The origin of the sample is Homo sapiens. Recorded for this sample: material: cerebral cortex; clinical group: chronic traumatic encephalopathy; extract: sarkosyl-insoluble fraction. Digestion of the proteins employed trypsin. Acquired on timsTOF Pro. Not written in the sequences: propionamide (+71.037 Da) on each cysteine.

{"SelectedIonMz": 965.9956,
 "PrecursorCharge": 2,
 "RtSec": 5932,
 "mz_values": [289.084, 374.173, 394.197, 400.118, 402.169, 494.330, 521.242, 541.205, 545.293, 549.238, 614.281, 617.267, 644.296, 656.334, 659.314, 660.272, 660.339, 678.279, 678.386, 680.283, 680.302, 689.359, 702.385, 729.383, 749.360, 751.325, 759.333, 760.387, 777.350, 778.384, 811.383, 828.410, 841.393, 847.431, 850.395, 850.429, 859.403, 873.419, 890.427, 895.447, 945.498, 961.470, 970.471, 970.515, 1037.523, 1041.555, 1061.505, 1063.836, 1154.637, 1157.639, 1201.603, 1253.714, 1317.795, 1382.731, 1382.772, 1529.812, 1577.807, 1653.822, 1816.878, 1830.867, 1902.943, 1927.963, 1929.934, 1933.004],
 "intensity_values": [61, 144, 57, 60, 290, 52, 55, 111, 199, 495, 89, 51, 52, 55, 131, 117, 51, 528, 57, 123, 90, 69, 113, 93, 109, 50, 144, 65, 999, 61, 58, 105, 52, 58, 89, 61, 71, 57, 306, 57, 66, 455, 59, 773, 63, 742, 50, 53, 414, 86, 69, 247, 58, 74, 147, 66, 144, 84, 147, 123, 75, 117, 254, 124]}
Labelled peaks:
ion	m/z
y9	1041.555
y10	1154.637
b6	614.281
b7	777.350
b8	890.427
b9	1037.523
b7-H2O	759.333
b8-NH3	873.419
a7	749.360
Likeliest peptide: DSASPRYIFTM(+15.99)LSSLAR
Match probability: 90%
Alternatives: nothing close
Calculated monoisotopic mass: 1929.9618 Da; Error: +7.7 ppm; Explained intensity: 29%; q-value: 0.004; Taxon: Homo sapiens; Neutral mass: 1929.977 Da; Order not fixed by the main ion series: D1-R6, T10-R17